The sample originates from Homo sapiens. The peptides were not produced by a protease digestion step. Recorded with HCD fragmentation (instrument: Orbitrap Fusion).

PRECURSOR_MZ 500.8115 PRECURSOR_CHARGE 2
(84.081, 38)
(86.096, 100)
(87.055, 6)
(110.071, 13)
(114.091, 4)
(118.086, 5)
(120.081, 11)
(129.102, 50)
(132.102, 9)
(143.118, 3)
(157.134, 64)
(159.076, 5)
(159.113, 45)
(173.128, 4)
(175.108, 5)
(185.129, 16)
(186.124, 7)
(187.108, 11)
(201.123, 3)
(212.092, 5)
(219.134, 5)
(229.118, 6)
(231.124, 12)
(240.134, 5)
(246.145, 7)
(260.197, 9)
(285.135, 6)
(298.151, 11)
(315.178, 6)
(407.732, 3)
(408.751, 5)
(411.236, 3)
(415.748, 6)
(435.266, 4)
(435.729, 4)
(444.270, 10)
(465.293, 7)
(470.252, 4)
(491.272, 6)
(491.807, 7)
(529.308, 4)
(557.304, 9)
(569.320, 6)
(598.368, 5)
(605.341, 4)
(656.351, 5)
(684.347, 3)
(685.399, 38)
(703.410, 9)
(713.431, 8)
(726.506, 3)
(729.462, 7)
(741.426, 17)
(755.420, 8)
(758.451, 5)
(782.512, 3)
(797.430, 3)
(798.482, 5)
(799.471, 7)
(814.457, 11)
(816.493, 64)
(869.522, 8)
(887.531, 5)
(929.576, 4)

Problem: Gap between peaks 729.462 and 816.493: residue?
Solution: The distance between the peaks is 87.031, which fits the residue mass of serine (S), 87.032.

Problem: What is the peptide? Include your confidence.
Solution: ALSARLEKL
ID confidence: 0.90
Close rivals: IASNVQKKL 0.10
Different peptides fit this precursor.

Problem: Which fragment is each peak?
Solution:
* 84.08 = imm K-NH3
* 86.10 = imm L/I
* 114.09 = y(1)-H2O
* 132.10 = y(1)
* 157.13 = a(2)
* 159.08 = int(SA)
* 173.13 = int(LS-CO)
* 185.13 = b(2)
* 201.12 = int(LS)
* 260.20 = y(2)
* 315.18 = int(SAR)
* 408.75 = y(7)++
* 435.27 = b(8)++
* 465.29 = y(8)++
* 491.81 = p-H2O++
* 713.43 = a(7)
* 729.46 = y(6)
* 741.43 = b(7)
* 798.48 = y(7)-H2O
* 799.47 = y(7)-NH3
* 816.49 = y(7)
* 869.52 = b(8)
* 929.58 = y(8)

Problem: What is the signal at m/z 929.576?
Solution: Ion: y(8). m/z: 929.576. Corresponds to the last 8 residues (LSARLEKL), charge 1+.

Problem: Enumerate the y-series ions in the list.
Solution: y1, y2, y6, y7 and y8.